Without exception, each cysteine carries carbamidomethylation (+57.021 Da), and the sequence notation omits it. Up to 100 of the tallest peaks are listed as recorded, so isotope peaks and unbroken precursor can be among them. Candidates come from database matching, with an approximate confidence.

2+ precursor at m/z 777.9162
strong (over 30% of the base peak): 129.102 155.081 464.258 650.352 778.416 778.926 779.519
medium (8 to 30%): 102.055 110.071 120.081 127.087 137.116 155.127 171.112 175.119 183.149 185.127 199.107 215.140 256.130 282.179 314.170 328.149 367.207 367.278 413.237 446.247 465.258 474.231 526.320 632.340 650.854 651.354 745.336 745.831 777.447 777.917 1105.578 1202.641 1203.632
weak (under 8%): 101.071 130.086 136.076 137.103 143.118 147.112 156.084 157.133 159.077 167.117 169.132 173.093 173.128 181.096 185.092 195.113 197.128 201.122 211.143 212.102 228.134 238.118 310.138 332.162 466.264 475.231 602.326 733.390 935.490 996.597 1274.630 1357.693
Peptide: TPGPPGLTTTPAPPDK[Label:13C(6)15N(2)] 99%
PTMs: a heavy SILAC label on K16
Elemental formula: C63[13C]6H111N15[15N]2O23
Calculated monoisotopic mass: 1553.8181 Da
Mass error: -0.1 ppm
Intensity explained: 45%
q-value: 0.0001
Source protein: Retinoic acid-induced protein 1 (RAI1, Q7Z5J4)
Residues: 1068-1083
Organism: Homo sapiens
Residues the ladder does not order: T1-P2, G6-L7, P11-A12, P14-D15
Peak annotations: 137.12 y1-18, 155.13 y1, 171.11 a2, 181.10 b2-18, 199.11 b2, 228.13 a3, 238.12 b3-18, 256.13 b3, 310.14 int(PPD), 367.21 y3, 446.25 y4-18, 464.26 y4, 465.26 y4 iso1, 466.26 int(PPGLT), 602.33 b7-18, 632.34 y6, 650.35 y13(2+), 650.85 y13(2+) iso1, 651.35 y13(2+) iso2, 733.39 y7, 777.92 parent(2+), 778.42 parent(2+) iso1, 935.49 y9, 1105.58 y11, 1202.64 y12

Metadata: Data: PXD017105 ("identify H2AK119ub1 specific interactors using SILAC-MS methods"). The material is from Homo sapiens. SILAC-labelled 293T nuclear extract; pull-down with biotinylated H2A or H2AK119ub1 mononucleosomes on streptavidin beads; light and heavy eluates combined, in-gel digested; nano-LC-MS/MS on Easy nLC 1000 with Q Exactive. Sample details: strain: HEK293T; material: nuclear extract pull-down; extract: mononucleosome pull-down, in-gel digest; bait: H2AK119ub1 mononucleosome and unmodified H2A mononucleosome mixed. Protease: trypsin. The mass spectrometer used was Q Exactive, with HCD as the fragmentation method.